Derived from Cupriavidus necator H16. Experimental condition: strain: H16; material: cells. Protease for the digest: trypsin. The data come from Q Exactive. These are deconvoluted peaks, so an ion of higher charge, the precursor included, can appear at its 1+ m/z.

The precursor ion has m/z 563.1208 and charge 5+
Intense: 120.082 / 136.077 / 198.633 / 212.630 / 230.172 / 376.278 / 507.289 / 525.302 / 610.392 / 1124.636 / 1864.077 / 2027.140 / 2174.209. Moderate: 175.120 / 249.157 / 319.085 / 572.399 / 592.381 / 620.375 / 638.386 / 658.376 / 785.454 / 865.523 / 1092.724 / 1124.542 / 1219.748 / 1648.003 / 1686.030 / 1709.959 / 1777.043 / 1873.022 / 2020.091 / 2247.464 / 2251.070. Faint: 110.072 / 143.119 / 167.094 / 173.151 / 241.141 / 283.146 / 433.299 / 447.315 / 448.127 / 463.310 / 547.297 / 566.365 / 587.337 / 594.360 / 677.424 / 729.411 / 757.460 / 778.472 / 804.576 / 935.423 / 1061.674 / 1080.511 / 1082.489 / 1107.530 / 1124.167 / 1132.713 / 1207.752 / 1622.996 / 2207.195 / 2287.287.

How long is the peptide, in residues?
Number of residues: 17.

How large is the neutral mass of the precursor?
That works out to 2810.568 Da: (m/z − 1.00728) × 5.

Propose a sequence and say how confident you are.
  (tmt)-H(cam)TLFYSEGNRLDYK(tmt)PVK(tmt) (0.90)

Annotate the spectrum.
212.63  b1 2+
2174.21  y14
525.30  b2
2027.14  y13
1864.08  y12
136.08  Y immonium
230.17  tag ion
376.28  y1
120.08  F immonium
610.39  a3
507.29  b2-H2O
1092.72  y5
638.39  b3
572.40  y3
1648.00  y10
620.38  b3-H2O
785.45  b4
1777.04  y11
2287.29  y15
110.07  H immonium
757.46  a4
1207.75  y6

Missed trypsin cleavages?
1 in total, after R10.

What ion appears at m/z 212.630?
m/z 212.630: b1 2+, the first residue (H), charge 2+.